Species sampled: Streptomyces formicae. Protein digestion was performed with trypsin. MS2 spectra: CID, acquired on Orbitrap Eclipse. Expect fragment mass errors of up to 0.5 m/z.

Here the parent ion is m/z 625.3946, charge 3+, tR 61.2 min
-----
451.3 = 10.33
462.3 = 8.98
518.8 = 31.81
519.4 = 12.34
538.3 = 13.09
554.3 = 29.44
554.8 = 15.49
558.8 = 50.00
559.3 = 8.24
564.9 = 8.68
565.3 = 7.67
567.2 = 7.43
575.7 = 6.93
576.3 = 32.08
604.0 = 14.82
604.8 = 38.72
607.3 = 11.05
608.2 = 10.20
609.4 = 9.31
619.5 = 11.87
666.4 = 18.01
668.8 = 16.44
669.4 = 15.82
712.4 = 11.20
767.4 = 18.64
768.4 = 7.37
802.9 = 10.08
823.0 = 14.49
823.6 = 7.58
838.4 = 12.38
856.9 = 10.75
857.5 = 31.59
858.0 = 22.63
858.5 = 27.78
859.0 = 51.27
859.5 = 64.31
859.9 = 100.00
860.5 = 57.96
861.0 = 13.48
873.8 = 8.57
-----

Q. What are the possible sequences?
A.
#1 [TMTpro]-K[TMTpro]WLATGASK[TMTpro] (high, 99%)

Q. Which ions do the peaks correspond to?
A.
- y1, 451.3
- y2, 538.3
- y4, 666.4
- y5, 767.4
- y6, 838.4
- b2^2, 462.3
- b3^2, 518.8
- b4^2, 554.3
- b5^2, 604.8
- b7^2, 668.8
- b8^2, 712.4
- p-H2O^3, 619.5
- y5 isotope, 768.4

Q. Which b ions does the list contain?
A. b2, b3, b4, b5, b7 and b8.

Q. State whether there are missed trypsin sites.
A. No cut occurred after K1, so the count is 1.

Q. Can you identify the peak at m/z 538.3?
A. The ion observed at m/z 538.3 is y2. It represents the last 2 residues (SK), charge 1+.